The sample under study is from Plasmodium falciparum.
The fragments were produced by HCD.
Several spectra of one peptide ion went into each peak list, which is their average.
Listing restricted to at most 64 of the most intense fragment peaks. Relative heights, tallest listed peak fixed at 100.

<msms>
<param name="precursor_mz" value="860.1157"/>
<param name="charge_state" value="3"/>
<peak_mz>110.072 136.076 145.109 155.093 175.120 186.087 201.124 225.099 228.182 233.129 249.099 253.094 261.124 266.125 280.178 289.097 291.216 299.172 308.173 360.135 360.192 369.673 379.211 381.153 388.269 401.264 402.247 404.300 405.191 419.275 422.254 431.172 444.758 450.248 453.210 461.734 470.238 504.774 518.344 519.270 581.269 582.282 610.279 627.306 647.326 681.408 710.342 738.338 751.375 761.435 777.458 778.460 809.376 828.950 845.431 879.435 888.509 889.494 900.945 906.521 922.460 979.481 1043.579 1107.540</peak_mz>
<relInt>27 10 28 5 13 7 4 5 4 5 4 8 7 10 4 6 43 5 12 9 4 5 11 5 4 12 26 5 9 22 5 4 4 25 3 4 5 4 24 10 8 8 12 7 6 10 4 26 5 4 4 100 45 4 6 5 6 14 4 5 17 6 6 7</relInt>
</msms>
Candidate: [iTRAQ4plex]-YAAC[Carbamidomethyl]QAIGQISLDHQPYVQK[iTRAQ4plex]
P(correct): 99%
Modified residues: an iTRAQ 4-plex tag on the N-terminus, carbamidomethylation on C4 and an iTRAQ 4-plex tag on K20; Theoretical neutral mass: 2577.3253 Da; Matched intensity: 83%; Residues the ladder does not order: I10-D13
Interpreted peaks:
y_5 778.460
b_6 809.376
y_1 291.216
cleaved tag 145.109
imm. H 110.072
y_2-17 402.247
b_5 738.338
b_3 450.248
y_3 518.344
y_2 419.275
b_7 922.460
y_6-17 889.494
y_2-18 401.264
b_4 610.279
b_1 308.173
b_2 379.211
imm. Y 136.076
y_4 681.408
HQ internal 266.125
AC[Carbamidomethyl]Q internal 360.135
a_4 582.282
DH internal 253.094
PY internal 261.124
b_9 1107.540
GQ internal 186.087
b_8 979.481
C[Carbamidomethyl]Q internal 289.097
y_7 1043.579
DHQ internal 381.153
y_6 906.521
IGQ internal 299.172
a_3 422.254
PY-28 internal 233.129
DH-28 internal 225.099
PYV internal 360.192
b_15^2 900.945
a_1 280.178
AAC[Carbamidomethyl]Q internal 431.172
y_13^2 828.950
a_5 710.342
y_5-17 761.435
IS internal 201.124
SLDH internal 453.210